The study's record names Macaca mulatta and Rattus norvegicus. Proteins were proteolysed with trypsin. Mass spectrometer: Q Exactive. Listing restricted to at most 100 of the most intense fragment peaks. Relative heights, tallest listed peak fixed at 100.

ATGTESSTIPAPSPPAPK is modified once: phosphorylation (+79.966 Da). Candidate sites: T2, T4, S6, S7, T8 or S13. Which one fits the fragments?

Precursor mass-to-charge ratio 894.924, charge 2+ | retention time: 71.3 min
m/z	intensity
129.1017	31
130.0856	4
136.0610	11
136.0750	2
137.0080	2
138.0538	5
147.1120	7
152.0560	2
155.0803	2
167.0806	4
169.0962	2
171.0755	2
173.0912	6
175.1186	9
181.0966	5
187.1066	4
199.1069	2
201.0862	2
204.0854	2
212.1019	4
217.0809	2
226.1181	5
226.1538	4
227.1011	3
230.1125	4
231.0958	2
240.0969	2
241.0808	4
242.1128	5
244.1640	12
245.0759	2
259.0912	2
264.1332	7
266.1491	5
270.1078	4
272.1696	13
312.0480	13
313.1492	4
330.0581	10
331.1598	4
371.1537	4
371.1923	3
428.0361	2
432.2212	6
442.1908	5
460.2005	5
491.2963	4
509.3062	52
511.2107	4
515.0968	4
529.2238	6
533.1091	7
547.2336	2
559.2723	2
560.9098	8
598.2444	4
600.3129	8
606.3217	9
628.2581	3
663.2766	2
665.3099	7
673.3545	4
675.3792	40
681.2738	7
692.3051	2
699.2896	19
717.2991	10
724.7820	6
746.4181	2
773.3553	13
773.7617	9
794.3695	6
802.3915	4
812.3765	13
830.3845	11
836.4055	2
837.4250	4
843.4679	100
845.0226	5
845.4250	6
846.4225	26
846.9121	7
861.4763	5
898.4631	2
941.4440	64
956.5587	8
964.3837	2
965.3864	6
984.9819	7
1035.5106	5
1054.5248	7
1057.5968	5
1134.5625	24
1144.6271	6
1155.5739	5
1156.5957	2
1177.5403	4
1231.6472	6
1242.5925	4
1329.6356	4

S13 carries the modification: ATGTESSTIPAPS(ph)PPAPK. A modification at S13 accounts for y7 at 773.3553, y9 at 941.4440 and y10 at 1054.5248, whereas one at T8 does not. Modification at S13 explains y7 at 773.3553, y9 at 941.4440 and y10 at 1054.5248; modification at S7 does not. Putting the modification on S13 matches y7 at 773.3553, y9 at 941.4440 and y10 at 1054.5248; putting it on S6 does not.

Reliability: near certain
Peak assignments:
129.1017 y1-H2O
130.0856 y1-NH3
147.1120 y1
155.0803 b2-H2O
169.0962 internal PA
173.0912 b2
212.1019 b3-H2O
217.0809 internal ES
226.1538 y2-H2O
230.1125 b3
231.0958 internal TE
244.1640 y2
266.1491 internal PAP
313.1492 b4-H2O
331.1598 b4
442.1908 b5-H2O
460.2005 b5
509.3062 y5
529.2238 b6-H2O
547.2336 b6
675.3792 y7-H3PO4
717.2991 b8-H2O
746.4181 y8-H3PO4
773.3553 y7
830.3845 b9-H2O
843.4679 y9-H3PO4
941.4440 y9
956.5587 y10-H3PO4
1054.5248 y10
1057.5968 y11-H3PO4
1144.6271 y12-H3PO4
1155.5739 y11
1329.6356 y13